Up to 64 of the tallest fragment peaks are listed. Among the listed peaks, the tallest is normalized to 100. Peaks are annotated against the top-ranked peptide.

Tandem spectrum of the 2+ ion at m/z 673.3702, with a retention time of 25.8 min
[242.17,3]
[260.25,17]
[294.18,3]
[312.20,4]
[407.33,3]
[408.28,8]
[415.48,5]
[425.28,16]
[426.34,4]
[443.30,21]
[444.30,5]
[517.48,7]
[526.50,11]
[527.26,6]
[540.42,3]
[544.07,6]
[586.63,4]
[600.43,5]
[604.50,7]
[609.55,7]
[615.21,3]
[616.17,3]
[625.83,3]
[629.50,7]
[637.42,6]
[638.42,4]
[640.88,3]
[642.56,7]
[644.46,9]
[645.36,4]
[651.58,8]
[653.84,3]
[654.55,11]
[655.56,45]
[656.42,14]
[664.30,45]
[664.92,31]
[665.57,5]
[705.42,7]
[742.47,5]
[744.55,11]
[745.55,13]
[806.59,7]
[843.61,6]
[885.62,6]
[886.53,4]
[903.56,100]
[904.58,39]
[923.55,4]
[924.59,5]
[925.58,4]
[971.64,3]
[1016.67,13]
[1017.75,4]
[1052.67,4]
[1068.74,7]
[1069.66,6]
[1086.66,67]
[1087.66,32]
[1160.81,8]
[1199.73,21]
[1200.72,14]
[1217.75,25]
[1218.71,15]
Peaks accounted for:
y2 260.25
y5 604.50
y6 705.42
y7 806.59
y8 903.56
y9 1016.67
y11 1160.81
y12 1217.75
y12^2 609.55
b5 443.30
b6 540.42
b8 742.47
b9 843.61
b10 971.64
b11 1086.66
b12 1199.73
y8-H2O 885.62
b4-H2O 312.20
b5-H2O 425.28
b11-H2O 1068.74
a5 415.48
prec-H2O^2 664.30
b5 M+1 444.30
y8 M+1 904.58
y9 M+1 1017.75
b11 M+1 1087.66
y12 M+1 1218.71
Best candidate: KGGSLPTTTQDLK
Certainty: confident, 99%
Also possible: -
Theoretical neutral mass: 1344.7249 Da
Backbone bonds with an ion: 11 of 12
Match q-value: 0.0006
From protein: Maltose/maltodextrin transport system permease protein (SAMN02745229_03143, A0A1M6BE42)
Position in protein: 135-147
Protein's organism: Butyrivibrio fibrisolvens

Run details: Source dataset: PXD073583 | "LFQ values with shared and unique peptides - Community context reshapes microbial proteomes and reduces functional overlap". For digestion, trypsin was used. Fragmented by CID. Fragment tolerance: 0.5 m/z.